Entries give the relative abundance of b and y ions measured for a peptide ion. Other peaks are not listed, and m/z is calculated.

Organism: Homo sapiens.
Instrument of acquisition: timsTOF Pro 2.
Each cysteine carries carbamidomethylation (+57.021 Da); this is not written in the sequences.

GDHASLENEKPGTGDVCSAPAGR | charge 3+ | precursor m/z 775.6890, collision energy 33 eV
381.152 / 741 [b(4)]
400.230 / 637 [y(4)]
468.184 / 774 [b(5)]
471.267 / 935 [y(5)]
558.299 / 403 [y(6)]
581.268 / 741 [b(6)]
622.788 / 999 [y(13)^2+]
710.310 / 314 [b(7)]
718.330 / 653 [y(7)]
808.378 / 596 [y(16)^2+]
817.398 / 596 [y(8)]
824.353 / 814 [b(8)]
872.900 / 677 [y(17)^2+]
932.425 / 556 [y(9)]
953.396 / 427 [b(9)]
963.418 / 886 [b(19)^2+]
972.958 / 822 [y(19)^2+]
989.447 / 588 [y(10)]
1008.476 / 926 [y(20)^2+]
1081.491 / 290 [b(10)]
1147.516 / 370 [y(12)]
1244.569 / 765 [y(13)]

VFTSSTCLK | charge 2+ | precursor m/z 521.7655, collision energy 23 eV
260.197 / 117 [y(2)]
420.228 / 141 [y(3)]
521.275 / 999 [y(4)]
522.256 / 136 [b(5)]
783.334 / 90 [b(7)]

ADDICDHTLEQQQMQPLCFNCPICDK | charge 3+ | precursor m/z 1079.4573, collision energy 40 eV
422.170 / 999 [y(3)]
632.307 / 329 [y(5)]
649.770 / 425 [b(11)^2+]
690.240 / 277 [b(6)]
712.312 / 493 [y(11)^2+]
713.799 / 397 [b(12)^2+]
776.341 / 842 [y(12)^2+]
777.828 / 561 [b(13)^2+]
841.862 / 313 [y(13)^2+]
843.348 / 441 [b(14)^2+]
906.381 / 241 [y(7)]
907.378 / 478 [b(15)^2+]
928.346 / 285 [b(8)]
1012.446 / 851 [b(17)^2+]
1033.949 / 349 [y(16)^2+]
1053.449 / 193 [y(8)]
1165.996 / 333 [b(19)^2+]
1205.536 / 498 [y(19)^2+]
1213.480 / 293 [y(9)]
1223.017 / 510 [b(20)^2+]
1298.532 / 213 [b(11)]
1408.101 / 189 [b(23)^2+]
1423.617 / 217 [y(11)]

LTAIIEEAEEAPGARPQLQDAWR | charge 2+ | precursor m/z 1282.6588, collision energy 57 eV
286.176 / 763 [b(3)]
432.235 / 378 [y(3)]
675.321 / 742 [y(5)]
1013.516 / 999 [y(8)]
1170.589 / 214 [b(11)]

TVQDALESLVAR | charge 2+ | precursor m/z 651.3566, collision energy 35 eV
246.156 / 252 [y(2)]
329.182 / 317 [b(3)]
345.224 / 157 [y(3)]
444.209 / 87 [b(4)]
458.309 / 396 [y(4)]
515.246 / 201 [b(5)]
545.341 / 831 [y(5)]
674.383 / 999 [y(6)]
757.373 / 133 [b(7)]
787.467 / 366 [y(7)]
844.405 / 127 [b(8)]
858.504 / 482 [y(8)]
973.531 / 631 [y(9)]
1101.590 / 201 [y(10)]
1200.658 / 32 [y(11)]

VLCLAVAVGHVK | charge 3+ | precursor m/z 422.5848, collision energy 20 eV
213.160 / 46 [b(2)]
246.181 / 107 [y(2)]
270.169 / 193 [y(5)^2+]
305.687 / 102 [y(6)^2+]
355.221 / 121 [y(7)^2+]
373.190 / 87 [b(3)]
383.240 / 32 [y(3)]
390.740 / 99 [y(8)^2+]
440.262 / 160 [y(4)]
447.282 / 185 [y(9)^2+]
486.274 / 120 [b(4)]
527.297 / 999 [y(10)^2+]
539.330 / 261 [y(5)]
557.312 / 233 [b(5)]
583.839 / 660 [y(11)^2+]
610.367 / 405 [y(6)]
656.380 / 143 [b(6)]
709.436 / 396 [y(7)]
727.417 / 121 [b(7)]
780.473 / 354 [y(8)]
893.557 / 150 [y(9)]
1020.566 / 80 [b(10)]
1053.587 / 75 [y(10)]